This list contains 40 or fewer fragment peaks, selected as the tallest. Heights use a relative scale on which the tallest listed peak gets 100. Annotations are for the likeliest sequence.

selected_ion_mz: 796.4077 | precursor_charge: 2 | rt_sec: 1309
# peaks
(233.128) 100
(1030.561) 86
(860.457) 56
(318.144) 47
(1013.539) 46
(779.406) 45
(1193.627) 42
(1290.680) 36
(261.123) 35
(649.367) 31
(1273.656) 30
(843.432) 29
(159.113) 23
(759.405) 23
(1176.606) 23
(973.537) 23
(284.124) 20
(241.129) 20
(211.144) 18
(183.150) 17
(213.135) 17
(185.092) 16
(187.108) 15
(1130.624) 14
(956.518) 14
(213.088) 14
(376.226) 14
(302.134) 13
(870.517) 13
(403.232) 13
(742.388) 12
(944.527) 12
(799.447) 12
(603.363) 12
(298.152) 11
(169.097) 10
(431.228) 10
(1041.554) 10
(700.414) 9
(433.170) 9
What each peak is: y7 = 759.405; y8 = 860.457; y9 = 973.537; y10 = 1030.561; y11 = 1193.627; y12 = 1290.680; b2 = 187.108; b3 = 302.134; b12 = 1273.656; y7-NH3 = 742.388; y8-NH3 = 843.432; y9-NH3 = 956.518; y10-NH3 = 1013.539; y11-NH3 = 1176.606; b2-H2O = 169.097; b3-H2O = 284.124; a2 = 159.113; internal DP-CO = 185.092; internal DP = 213.088; internal PY-CO = 233.128; internal PY = 261.123; internal PYG = 318.144; internal PYGL = 431.228; internal DPYG = 433.170
Potential peptides:
1. VSDPYGLTGRVQSVN [high, 99%]
PTMs: none; Formula: C68H110N20O24; Calculated mass: 1590.8002 Da; Mass error: +0.4 ppm; Share of listed intensity explained: 73%; Bonds covered: 8 of 14; Order taken from the database: V1-S2, G9-Q12, S13-N15

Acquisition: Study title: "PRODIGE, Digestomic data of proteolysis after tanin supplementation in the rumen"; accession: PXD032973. Derived from Medicago x varia. The study examines how tannin supplementation affects the fate of dietary alfalfa protein along the ruminant digestive tract, using a dynamic in vitro digester under controlled conditions. Peptides and proteins released during digestion were identified by high-resolution LC-MS/MS with label-free quantitation. Digestion protocol: none (no protease).